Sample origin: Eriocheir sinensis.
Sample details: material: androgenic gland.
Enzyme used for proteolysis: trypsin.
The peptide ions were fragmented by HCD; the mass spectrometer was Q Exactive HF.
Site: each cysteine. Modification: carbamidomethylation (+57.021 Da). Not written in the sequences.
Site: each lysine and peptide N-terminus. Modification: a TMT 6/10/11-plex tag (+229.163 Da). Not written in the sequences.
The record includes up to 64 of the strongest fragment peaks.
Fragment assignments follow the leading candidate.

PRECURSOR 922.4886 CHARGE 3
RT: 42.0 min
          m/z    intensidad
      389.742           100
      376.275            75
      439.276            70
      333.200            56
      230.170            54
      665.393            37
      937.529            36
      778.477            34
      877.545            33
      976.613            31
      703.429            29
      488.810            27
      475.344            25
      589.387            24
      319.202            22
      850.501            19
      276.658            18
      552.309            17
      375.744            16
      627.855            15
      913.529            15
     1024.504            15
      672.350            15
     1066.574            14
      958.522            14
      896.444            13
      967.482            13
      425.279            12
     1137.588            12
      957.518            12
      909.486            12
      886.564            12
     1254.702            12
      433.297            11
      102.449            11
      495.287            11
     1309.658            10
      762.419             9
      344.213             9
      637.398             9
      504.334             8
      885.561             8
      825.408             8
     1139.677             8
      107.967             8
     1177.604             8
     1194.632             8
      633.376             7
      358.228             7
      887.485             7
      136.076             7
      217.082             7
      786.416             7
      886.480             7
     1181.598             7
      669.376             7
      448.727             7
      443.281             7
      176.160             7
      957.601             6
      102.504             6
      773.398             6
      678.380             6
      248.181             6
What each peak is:
m/z 376.275: y1
m/z 475.344: y2
m/z 589.387: y3
m/z 703.429: y4
m/z 850.501: y5
m/z 937.529: y6
m/z 1066.574: y7
m/z 1194.632: y8
m/z 1309.658: y9
m/z 358.228: b2
m/z 495.287: b3
m/z 552.309: b4
m/z 276.658: b4 2+
m/z 665.393: b5
m/z 333.200: b5 2+
m/z 778.477: b6
m/z 389.742: b6 2+
m/z 877.545: b7
m/z 439.276: b7 2+
m/z 976.613: b8
m/z 488.810: b8 2+
m/z 1139.677: b9
m/z 1254.702: b10
m/z 627.855: b10 2+
m/z 678.380: b11 2+
m/z 786.416: b13 2+
m/z 1177.604: y8-NH3
m/z 669.376: b11-H2O 2+
m/z 637.398: a5
m/z 217.082: int. DT
m/z 136.076: imm(Y)
m/z 230.170: cleaved tag
Candidate peptides:
1) GAHGIIVVYDTTDQESFNNVK | high, 99%
PTMs: only the fixed ones | Monoisotopic mass: 2764.4438 Da | Share of listed intensity explained: 71% | Protein match: Rab-1 (L7RUN6) | Neutral mass: 2764.444 Da | Stretches of unproven order: G1-A2